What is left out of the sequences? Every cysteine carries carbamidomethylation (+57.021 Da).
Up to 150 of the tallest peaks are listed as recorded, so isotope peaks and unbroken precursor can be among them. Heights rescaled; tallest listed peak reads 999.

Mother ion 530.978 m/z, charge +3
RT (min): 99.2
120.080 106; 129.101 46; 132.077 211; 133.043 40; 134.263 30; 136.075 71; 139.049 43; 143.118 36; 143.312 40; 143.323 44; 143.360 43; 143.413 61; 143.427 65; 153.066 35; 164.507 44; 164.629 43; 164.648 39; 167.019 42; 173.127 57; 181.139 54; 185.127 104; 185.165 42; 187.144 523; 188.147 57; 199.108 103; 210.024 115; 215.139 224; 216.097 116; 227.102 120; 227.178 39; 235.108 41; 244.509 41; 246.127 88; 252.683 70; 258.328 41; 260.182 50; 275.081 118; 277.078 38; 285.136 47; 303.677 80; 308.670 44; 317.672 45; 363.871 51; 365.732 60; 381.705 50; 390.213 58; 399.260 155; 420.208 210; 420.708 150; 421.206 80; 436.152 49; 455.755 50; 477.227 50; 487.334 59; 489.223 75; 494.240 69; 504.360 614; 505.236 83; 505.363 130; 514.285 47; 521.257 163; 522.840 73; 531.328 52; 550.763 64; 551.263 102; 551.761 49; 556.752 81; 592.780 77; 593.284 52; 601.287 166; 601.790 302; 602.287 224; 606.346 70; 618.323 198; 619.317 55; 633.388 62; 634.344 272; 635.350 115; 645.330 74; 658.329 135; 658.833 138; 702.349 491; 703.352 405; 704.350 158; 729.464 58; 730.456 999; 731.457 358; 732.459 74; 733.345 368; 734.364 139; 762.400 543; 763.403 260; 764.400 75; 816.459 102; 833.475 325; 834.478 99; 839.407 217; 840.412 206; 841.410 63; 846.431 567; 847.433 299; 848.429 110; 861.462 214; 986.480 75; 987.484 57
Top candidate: R[Label:13C(6)]PCTIQVPEPILR[Label:13C(6)] [confident]
Elemental formula: C57[13C]12H119N21O19S
Intensity explained: 35%
Bonds covered: 8 of 12
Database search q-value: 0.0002
Precursor neutral mass: 1589.912 Da
Order not shown by the fragments: R1-P2, P8-E9, P10-L12
Assigned peaks: 181.139 (y1), 504.360 (y4), 252.683 (y4^2), 730.456 (y6), 365.732 (y6^2), 260.182 (b2), 420.208 (b3), 521.257 (b4), 634.344 (b5), 317.672 (b5^2), 762.400 (b6), 381.705 (b6^2), 861.462 (b7), 487.334 (y4-NH3), 308.670 (b5-H2O^2), 606.346 (a5), 833.475 (a7), 133.043 (C(cam) immonium), 505.363 (y4 isotope), 635.350 (b5 isotope), 731.457 (y6 isotope), 732.459 (y6 2nd isotope), 763.403 (b6 isotope), 764.400 (b6 2nd isotope), 834.478 (a7 isotope)

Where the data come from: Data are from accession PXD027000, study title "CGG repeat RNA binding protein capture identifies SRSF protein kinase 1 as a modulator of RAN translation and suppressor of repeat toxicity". Species sampled: Homo sapiens. Conditions of this sample: strain: HEK293T; material: cells; extract: FLAG pull-down of PP7-tagged RNA. Protease for the digest: trypsin. Spectra were recorded on Orbitrap Fusion using HCD fragmentation.